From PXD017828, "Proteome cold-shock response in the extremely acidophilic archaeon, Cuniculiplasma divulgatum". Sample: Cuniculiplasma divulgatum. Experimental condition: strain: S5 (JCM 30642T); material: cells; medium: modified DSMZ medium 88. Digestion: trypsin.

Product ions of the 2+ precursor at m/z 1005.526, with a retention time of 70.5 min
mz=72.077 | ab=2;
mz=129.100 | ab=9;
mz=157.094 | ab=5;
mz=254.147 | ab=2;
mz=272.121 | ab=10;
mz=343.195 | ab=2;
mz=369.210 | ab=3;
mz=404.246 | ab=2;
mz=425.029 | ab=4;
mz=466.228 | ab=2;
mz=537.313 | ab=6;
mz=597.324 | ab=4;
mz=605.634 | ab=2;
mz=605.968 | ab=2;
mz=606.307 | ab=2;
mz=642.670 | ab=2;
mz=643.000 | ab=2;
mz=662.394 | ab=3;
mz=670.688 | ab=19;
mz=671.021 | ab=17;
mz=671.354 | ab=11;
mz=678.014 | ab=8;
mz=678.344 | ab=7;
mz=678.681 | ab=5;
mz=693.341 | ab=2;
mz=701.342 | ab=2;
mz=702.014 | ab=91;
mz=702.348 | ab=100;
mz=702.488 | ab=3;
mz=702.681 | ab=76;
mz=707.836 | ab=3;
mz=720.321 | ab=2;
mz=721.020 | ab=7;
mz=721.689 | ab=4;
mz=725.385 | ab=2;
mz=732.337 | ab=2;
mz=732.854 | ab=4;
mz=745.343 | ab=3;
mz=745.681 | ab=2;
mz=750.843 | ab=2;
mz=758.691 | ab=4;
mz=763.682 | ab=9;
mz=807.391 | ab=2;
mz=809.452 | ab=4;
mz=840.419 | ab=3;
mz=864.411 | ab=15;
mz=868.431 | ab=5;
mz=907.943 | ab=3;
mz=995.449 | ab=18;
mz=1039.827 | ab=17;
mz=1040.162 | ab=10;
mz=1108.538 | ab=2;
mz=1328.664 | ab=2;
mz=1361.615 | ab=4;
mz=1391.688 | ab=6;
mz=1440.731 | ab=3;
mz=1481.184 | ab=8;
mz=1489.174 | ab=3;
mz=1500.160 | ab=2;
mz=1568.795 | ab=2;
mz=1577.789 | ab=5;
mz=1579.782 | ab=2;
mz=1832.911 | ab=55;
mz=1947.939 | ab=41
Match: ATVAVQGFGNAGQFAMTLVK
Estimated confidence: probable
Other contenders: none close
Modifications: none | Formula: C90H144N24O26S | Backbone bonds with an ion: 5 of 19 | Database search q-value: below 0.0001 | Neutral mass: 2009.037 Da | Stretches of unproven order: A1-A4, G7-Q13, A15-K20
Peak annotations: 254.147: b3-H2O, 343.195: b4, 662.394: y6, 809.452: y7, 1440.731: y14, 1568.795: y15